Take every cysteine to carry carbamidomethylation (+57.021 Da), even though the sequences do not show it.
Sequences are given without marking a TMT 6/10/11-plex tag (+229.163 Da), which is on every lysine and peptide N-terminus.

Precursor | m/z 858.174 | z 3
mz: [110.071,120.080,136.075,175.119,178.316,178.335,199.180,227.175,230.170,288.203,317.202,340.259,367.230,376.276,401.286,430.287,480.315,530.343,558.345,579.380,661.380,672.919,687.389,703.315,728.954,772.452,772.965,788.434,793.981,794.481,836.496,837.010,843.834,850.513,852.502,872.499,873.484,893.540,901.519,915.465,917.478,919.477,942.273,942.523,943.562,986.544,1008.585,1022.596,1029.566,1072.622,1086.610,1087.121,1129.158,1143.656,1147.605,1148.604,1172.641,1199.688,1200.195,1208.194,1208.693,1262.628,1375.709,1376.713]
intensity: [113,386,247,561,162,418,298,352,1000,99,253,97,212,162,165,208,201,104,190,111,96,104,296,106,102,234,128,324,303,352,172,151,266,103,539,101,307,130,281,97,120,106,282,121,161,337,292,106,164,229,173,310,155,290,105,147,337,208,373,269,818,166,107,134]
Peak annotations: 175.119 [y1 +R] | 288.203 [y2 +L] | 401.286 [y3 +L] | 873.484 [y7] | 986.544 [y8 +L] | 728.954 [y10++ +LK] | 836.496 [y12++ +QS] | 943.562 [y14++ +TI] | 317.202 [b1 +S] | 430.287 [b2 +L] | 558.345 [b3 +Q] | 687.389 [b4 +E] | 788.434 [b5 +T] | 901.519 [b6 +I] | 1029.566 [b7 +Q] | 793.981 [b10++ +SLK] | 850.513 [b11++ +L] | 1086.610 [b15++] | 1199.688 [b17++ +LL] | 530.343 [a3] | 852.502 [parent-NH3+++] | 230.170 [tag ion] | 794.481 [b10++ 13C] | 1087.121 [b15++ 13C] | 1200.195 [b17++ 13C]
Potential peptides:
  SLQETIQSLKLTNQELLR | 99%
Modified residues: only the fixed ones | Molecular formula: C107[13C]8H200N28[15N]2O35 | Calculated monoisotopic mass: 2571.5001 Da | Share of listed intensity explained: 47% | Backbone bonds with an ion: 13 of 17 | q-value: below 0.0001

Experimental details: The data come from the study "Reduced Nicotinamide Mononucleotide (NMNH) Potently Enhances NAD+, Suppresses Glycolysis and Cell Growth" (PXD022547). The sample was sourced from Homo sapiens. Experimental condition: material: cultured cells. Cleavage enzyme: trypsin. The spectra come from Orbitrap Fusion Lumos, and fragmentation was by HCD.